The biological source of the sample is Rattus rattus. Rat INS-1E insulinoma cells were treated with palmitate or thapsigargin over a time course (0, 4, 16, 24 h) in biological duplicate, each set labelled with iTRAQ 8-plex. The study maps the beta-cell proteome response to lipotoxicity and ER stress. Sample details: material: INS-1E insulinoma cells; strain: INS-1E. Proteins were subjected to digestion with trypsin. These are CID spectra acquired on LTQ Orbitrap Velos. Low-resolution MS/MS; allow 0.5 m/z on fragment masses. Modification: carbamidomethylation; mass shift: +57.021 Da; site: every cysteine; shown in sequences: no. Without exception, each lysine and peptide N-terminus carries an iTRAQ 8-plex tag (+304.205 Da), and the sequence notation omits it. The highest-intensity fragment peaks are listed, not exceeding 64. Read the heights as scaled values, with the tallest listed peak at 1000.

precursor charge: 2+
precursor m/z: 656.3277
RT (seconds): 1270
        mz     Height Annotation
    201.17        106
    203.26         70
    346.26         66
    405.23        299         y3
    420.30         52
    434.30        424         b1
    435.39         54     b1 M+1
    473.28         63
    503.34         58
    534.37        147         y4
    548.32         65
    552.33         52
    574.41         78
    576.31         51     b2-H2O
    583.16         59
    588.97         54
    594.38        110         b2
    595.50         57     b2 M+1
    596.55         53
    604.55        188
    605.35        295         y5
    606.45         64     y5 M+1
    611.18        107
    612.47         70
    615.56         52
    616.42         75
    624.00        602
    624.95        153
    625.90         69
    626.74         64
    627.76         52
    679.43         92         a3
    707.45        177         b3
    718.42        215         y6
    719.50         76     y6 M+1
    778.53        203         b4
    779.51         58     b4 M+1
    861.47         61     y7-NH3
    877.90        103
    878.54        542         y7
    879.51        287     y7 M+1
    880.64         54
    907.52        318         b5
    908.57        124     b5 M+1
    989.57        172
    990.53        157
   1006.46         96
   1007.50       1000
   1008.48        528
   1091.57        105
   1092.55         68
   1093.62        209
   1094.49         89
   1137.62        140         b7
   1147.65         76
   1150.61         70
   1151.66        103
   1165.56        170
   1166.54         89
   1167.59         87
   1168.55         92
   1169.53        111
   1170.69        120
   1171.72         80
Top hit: ECLAETER
Certainty: 0.99
Also possible: -
Modified residues: only the fixed ones; Chemical formula: C46[13C]7H90N15[15N]O20S; Calculated monoisotopic mass: 1310.6443 Da; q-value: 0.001; Neutral mass: 1310.641 Da